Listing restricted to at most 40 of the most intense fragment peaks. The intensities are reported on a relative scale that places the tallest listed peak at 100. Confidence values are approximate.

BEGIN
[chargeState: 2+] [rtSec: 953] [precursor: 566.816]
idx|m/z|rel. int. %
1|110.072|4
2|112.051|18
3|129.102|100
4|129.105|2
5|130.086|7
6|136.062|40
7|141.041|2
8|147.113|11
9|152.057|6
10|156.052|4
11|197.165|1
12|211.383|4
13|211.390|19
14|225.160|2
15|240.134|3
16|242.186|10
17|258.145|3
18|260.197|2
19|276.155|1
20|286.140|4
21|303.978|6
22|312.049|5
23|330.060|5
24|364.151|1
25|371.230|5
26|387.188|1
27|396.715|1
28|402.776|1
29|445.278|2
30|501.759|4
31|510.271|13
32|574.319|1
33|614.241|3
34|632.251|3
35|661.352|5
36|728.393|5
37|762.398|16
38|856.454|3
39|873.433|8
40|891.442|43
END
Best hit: LKETSENALK
P(correct): 99%
PTMs: none; Formula: C48H85N13O18; Calculated monoisotopic mass: 1131.6136 Da; Explained intensity: 61%; Bonds covered: 8 of 9; From protein: Heat shock 70 kDa protein 4L (Hspa4l, P48722); Residues: 125-134; Protein's organism: Mus musculus
Labelled peaks: 129.102 [y1-H2O]; 130.086 [y1-NH3]; 147.113 [y1]; 225.160 [b2-NH3]; 242.186 [b2]; 260.197 [y2]; 371.230 [b3]; 445.278 [y4]; 501.759 [y9-NH3^2]; 510.271 [y9^2]; 574.319 [y5]; 661.352 [y6]; 762.398 [y7]; 873.433 [b8]; 891.442 [y8]

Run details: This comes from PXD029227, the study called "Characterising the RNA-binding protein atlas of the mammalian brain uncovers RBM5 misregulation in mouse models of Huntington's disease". This sample is of Mus musculus origin. Sample details: material: brain hemisphere dissociated cells; genotype: wild type (R6/2 littermate); treatment: not cross-linked; extract: oligo(dT) pull-down of RNA-bound peptides; method: Q Exactive HF, C18 nanoLC, DDA. Proteins were cut into peptides with trypsin. Precursors were fragmented using HCD.